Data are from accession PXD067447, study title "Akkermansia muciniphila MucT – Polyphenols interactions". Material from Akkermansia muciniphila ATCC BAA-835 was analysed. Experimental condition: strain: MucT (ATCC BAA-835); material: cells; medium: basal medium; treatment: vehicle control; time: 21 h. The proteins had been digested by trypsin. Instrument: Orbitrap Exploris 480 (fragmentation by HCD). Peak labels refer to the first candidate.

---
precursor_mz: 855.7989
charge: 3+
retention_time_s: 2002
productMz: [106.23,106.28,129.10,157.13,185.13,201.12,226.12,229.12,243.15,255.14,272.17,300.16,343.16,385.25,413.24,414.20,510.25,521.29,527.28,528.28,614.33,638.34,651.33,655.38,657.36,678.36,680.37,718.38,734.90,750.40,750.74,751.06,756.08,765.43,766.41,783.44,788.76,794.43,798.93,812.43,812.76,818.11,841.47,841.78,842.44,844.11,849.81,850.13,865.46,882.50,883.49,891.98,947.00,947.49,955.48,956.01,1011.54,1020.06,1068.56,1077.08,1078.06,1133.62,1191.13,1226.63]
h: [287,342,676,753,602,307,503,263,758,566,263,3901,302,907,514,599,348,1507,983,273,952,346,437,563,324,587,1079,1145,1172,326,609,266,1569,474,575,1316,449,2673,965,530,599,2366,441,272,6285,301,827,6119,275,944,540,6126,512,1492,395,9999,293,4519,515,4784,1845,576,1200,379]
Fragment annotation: 272.17 [y(2)], 657.36 [y(6)], 521.29 [y(9) 2+], 614.33 [y(11) 2+], 678.36 [y(12) 2+], 734.90 [y(13) 2+], 798.93 [y(14) 2+], 842.44 [y(15) 2+], 891.98 [y(16) 2+], 956.01 [y(17) 2+], 1020.06 [y(18) 2+], 1077.08 [y(19) 2+], 1133.62 [y(20) 2+], 756.08 [y(20) 3+], 1191.13 [y(21) 2+], 794.43 [y(21) 3+], 1226.63 [y(22) 2+], 818.11 [y(22) 3+], 185.13 [b(2)], 300.16 [b(3)], 413.24 [b(4)], 527.28 [b(5)], 655.38 [b(6)], 783.44 [b(7)], 882.50 [b(8)], 812.43 [b(15) 2+], 255.14 [y(2)-NH3], 947.00 [y(17)-H2O 2+], 947.49 [y(17)-NH3 2+], 1011.54 [y(18)-NH3 2+], 1068.56 [y(19)-NH3 2+], 510.25 [b(5)-NH3], 638.34 [b(6)-NH3], 765.43 [b(7)-H2O], 766.41 [b(7)-NH3], 865.46 [b(8)-NH3], 157.13 [a(2)], 385.25 [a(4)], 850.13 [precursor-NH3 3+], 201.12 [int. DL-CO], 226.12 [int. QP], 229.12 [int. DL], 243.15 [int. NK], 343.16 [int. DLN], 414.20 [int. ADLN]
Possible identities:
1. IADLNKQVSQLQGEVREVASQPR	99%
Modified residues: none; Molecular formula: C108H185N35O37; Mass error: +3.0 ppm; Backbone bonds with an ion: 16 of 22; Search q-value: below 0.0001; Measured neutral mass: 2564.375 Da; Residues whose order the peaks leave open: G13-E14, R16-E17, V18-Q21, P22-R23